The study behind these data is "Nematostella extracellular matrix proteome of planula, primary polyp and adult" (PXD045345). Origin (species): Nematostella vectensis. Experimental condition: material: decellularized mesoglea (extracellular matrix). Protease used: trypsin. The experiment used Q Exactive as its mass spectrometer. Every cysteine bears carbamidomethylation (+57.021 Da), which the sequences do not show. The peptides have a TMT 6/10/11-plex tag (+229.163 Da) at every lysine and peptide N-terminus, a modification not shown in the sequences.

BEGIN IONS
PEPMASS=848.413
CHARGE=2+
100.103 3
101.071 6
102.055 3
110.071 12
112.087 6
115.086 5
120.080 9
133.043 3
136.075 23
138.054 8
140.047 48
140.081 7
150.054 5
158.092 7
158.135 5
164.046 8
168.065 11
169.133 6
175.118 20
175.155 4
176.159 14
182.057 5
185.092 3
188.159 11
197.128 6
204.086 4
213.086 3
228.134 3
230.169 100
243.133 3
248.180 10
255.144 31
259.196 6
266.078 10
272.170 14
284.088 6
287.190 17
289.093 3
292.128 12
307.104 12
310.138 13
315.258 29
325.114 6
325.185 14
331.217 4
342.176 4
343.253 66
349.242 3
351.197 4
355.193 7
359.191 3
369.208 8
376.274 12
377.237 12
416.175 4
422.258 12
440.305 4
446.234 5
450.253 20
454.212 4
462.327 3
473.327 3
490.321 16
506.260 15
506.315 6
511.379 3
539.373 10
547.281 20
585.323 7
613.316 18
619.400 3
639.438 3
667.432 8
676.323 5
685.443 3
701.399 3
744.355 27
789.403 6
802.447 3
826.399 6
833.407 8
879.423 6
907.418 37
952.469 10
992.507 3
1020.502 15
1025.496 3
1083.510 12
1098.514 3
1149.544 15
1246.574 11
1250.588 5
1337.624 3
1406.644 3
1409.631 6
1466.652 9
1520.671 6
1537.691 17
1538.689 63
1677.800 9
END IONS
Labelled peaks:
- 175.118: y1+ +R
- 272.170: y2+ +P
- 446.234: y4+ +SS
- 547.281: y5+ +T
- 676.323: y6+ +E
- 789.403: y7+ +I
- 952.469: y8+ +Y
- 1083.510: y9+ +M
- 1246.574: y10+ +Y
- 1409.631: y11+ +Y
- 287.190: b1+ +G
- 450.253: b2+ +Y
- 613.316: b3+ +Y
- 744.355: b4+ +M
- 907.418: b5+ +Y
- 1020.502: b6+ +I
- 1149.544: b7+ +E
- 1250.588: b8+ +T
- 1337.624: b9+ +S
- 158.092: y1-NH3+
- 255.144: y2-NH3+
- 342.176: y3-NH3+
- 1406.644: b10-H2O+
- 259.196: a1+
- 422.258: a2+
- 585.323: a3+
- 879.423: a5+
- 992.507: a6+
- 102.055: imm E
- 112.087: imm R-NH3
- 136.075: imm Y
- 230.169: tag ion
Putative peptide: GYYMYIETSSPR
Chance of being right: 0.99
Modified residues: only the fixed ones | Chemical formula: C74[13C]4H115N16[15N]O23S | Theoretical neutral mass: 1694.8177 Da | Matched intensity: 43% | Bonds covered: 11 of 11 | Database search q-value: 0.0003 | Precursor neutral mass: 1694.811 Da